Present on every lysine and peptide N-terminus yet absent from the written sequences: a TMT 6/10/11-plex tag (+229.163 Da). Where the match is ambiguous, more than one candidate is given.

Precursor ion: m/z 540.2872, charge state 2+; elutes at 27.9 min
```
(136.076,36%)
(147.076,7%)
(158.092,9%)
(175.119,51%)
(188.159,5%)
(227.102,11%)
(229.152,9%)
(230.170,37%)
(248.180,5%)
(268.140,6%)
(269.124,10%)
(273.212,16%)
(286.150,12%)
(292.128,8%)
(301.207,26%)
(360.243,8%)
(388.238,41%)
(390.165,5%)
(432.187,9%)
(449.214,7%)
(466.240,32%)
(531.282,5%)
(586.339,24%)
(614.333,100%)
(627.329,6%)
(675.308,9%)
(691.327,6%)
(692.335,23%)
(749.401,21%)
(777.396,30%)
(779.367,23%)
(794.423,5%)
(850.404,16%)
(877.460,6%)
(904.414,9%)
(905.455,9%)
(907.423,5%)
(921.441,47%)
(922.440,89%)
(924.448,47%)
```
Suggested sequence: ASPEYQR (prob. 99%)
Modified residues: only the fixed ones
Precursor mass error: -1.1 ppm
Explained intensity: 66%
Cleavages seen: 5 of 6
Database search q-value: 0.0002
Measured neutral mass: 1078.560 Da
Interpreted peaks: Y immonium = 136.076 | y1-NH3 = 158.092 | y1 = 175.119 | internal PE = 227.102 | intact tag = 230.170 | a1 = 273.212 | y2-NH3 = 286.150 | internal YQ = 292.128 | b1 = 301.207 | a2 = 360.243 | b2 = 388.238 | internal PEY = 390.165 | y3-NH3 = 449.214 | y3 = 466.240 | p-H2O^2 = 531.282 | a4 = 586.339 | b4 = 614.333 | y5-NH3 = 675.308 | y5 = 692.335 | a5 = 749.401 | b5 = 777.396 | y6 = 779.367 | a6 = 877.460 | b6 = 905.455

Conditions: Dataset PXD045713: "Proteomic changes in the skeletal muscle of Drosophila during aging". Species of origin: Drosophila melanogaster. The sample: run type: fraction series; strain: w1118; material: thorax (skeletal muscle), male; mixed conditions: age 1 week and 8 weeks; fraction: 2. Digestion enzyme: trypsin. Instrument and fragmentation method: Orbitrap Fusion, HCD.